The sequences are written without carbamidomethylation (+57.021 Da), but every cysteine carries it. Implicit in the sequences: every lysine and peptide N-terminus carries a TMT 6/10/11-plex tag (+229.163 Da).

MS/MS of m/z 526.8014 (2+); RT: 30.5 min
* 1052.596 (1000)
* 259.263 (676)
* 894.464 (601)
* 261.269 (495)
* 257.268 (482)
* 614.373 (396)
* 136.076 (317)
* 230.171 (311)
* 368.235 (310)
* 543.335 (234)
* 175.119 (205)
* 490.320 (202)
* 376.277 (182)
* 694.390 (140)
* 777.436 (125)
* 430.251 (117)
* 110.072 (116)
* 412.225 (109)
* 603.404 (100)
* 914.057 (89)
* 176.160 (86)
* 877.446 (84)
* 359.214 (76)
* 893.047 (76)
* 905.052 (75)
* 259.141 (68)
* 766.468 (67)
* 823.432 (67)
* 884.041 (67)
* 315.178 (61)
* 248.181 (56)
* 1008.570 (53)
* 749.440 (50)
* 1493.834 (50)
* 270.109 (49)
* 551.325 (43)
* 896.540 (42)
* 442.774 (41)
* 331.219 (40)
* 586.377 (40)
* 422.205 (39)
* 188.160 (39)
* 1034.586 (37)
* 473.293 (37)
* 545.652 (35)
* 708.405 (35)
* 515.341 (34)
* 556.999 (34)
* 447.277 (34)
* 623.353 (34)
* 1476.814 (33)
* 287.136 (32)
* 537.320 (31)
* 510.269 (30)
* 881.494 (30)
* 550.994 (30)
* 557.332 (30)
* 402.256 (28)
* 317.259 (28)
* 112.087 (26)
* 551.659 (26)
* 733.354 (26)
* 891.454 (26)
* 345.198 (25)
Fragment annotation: 175.119 = y1+ +R, 510.269 = y4+ +AYT, 623.353 = y5+ +L, 694.390 = y6+ +A, 359.214 = b1+ +E, 430.251 = b2+ +A, 543.335 = b3+ +L, 614.373 = b4+ +A, 777.436 = b5+ +Y, 259.141 = y2-NH3+, 422.205 = y3-NH3+, 331.219 = a1+, 402.256 = a2+, 515.341 = a3+, 586.377 = a4+, 749.440 = a5+, 1052.596 = parent+, 112.087 = immonium R-NH3, 136.076 = immonium Y, 230.171 = intact tag
Candidate peptides:
1. EALAYTR [0.99]
Chemical formula: C44[13C]4H78N11[15N]O14
Error: +1.7 ppm
Intensity explained: 41%
Bond coverage: 6 of 6
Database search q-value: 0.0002
Residues whose order the peaks leave open: none

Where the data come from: Species of origin: Bacillus subtilis PY79. Experimental condition: strain: PY79; material: mature spores; extract: high pH reversed-phase peptide fraction; fraction: 2. Proteolysis: trypsin. Instrument used: Orbitrap Fusion.